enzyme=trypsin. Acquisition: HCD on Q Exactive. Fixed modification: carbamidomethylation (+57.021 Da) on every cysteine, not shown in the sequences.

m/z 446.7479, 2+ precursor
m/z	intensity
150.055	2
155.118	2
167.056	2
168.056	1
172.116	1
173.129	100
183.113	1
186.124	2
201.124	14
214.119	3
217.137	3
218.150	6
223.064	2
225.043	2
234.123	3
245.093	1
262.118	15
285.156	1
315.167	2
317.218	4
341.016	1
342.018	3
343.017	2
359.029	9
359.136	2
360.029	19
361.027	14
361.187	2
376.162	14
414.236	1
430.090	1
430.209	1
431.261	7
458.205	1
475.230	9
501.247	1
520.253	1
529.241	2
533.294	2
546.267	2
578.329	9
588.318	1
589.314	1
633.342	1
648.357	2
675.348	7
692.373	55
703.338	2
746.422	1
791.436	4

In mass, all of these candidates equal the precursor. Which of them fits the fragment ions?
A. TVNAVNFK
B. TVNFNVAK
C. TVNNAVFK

B, i.e. TVNFNVAK. The matched b and y ions number 5 for A, 9 for B and 5 for C.

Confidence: secure
Ion assignments: a2 173.129; b2-H2O 183.113; int(VN-CO) 186.124; b2 201.124; int(VN) 214.119; y2 218.150; int(NF-CO) 234.123; int(NF) 262.118; int(NVA) 285.156; b3 315.167; y3 317.218; int(VNF) 361.187; int(NFN) 376.162; y4-NH3 414.236; y4 431.261; int(VNFN) 475.230; y5 578.329; b6 675.348; y6 692.373; y7 791.436